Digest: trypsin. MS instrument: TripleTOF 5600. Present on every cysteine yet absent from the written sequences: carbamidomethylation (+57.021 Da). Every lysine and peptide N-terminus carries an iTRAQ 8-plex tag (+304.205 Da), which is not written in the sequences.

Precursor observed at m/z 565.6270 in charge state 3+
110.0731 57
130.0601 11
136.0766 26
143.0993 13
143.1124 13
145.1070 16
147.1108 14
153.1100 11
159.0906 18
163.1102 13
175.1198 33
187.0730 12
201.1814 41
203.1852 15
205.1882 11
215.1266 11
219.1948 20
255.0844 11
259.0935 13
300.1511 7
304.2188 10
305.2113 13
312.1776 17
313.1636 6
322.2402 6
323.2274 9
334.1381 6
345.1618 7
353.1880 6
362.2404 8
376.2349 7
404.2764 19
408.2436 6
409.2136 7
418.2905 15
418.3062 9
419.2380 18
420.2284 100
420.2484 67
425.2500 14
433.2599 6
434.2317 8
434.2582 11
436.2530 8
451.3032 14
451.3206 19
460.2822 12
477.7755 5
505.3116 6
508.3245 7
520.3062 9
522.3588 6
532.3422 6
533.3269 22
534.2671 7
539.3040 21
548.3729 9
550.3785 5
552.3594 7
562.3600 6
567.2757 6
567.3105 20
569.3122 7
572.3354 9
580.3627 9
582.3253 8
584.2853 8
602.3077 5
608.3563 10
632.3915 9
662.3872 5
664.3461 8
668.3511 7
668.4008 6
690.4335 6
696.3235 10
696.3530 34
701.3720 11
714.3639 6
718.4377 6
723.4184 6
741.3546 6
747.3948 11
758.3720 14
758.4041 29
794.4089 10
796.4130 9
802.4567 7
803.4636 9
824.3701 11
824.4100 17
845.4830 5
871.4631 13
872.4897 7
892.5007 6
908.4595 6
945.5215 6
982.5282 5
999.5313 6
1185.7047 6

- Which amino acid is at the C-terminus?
  It is arginine (R).

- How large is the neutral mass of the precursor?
  Applying (m/z − 1.00728) × 3 yields 1693.859 Da.

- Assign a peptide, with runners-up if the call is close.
  DFEQIGEFLHR 0.99

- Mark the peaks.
  y1 = 175.1198, y2 = 312.1776, y4 = 572.3354, y5 = 701.3720, y6 = 758.4041, y7 = 871.4631, y8 = 999.5313, b2 = 567.3105, b3 = 696.3530, b4 = 824.4100, y6-NH3 = 741.3546, y8-NH3 = 982.5282, a2 = 539.3040, a3 = 668.3511, a4 = 796.4130, internal GEF = 334.1381, imm(H) = 110.0731, whole tag = 305.2113